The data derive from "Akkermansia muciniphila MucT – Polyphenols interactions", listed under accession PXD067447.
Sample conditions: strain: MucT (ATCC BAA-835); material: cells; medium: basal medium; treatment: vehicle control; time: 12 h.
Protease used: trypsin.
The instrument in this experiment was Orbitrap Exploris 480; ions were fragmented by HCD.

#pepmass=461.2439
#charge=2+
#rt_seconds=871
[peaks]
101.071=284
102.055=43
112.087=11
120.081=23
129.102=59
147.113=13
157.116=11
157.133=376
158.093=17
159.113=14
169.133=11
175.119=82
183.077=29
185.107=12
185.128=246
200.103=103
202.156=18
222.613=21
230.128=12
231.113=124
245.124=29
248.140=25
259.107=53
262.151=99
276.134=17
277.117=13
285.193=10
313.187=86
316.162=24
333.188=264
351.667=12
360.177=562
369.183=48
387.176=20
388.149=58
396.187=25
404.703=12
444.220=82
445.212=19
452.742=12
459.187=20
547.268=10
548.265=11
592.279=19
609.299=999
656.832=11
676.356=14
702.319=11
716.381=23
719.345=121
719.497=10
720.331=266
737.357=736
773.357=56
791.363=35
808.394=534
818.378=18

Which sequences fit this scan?
1. LAQFEASR | 99%

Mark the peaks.
101.071: immonium Q; 102.055: immonium E; 112.087: immonium R-NH3; 120.081: immonium F; 157.133: a2; 158.093: y1-NH3; 175.119: y1; 185.128: b2; 200.103: int(AQ); 222.613: y4-H2O(2+); 245.124: y2-NH3; 248.140: int(QF-CO); 259.107: int(FE-H2O); 262.151: y2; 276.134: int(QF); 277.117: int(FE); 285.193: a3; 313.187: b3; 316.162: y3-NH3; 333.188: y3; 360.177: y6-H2O(2+); 369.183: y6(2+); 396.187: y7-NH3(2+); 404.703: y7(2+); 444.220: y4-H2O; 609.299: y5; 719.345: y6-H2O; 720.331: y6-NH3; 737.357: y6; 791.363: y7-NH3; 808.394: y7

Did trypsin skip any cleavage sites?
No site was missed.

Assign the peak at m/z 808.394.
Ion y7 is the peak at m/z 808.394: the last 7 residues (AQFEASR), charge 1+.

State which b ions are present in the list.
b2 and b3.

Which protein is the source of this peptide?
Formate--tetrahydrofolate ligase (fhs, B2UN63), residues 473 to 480.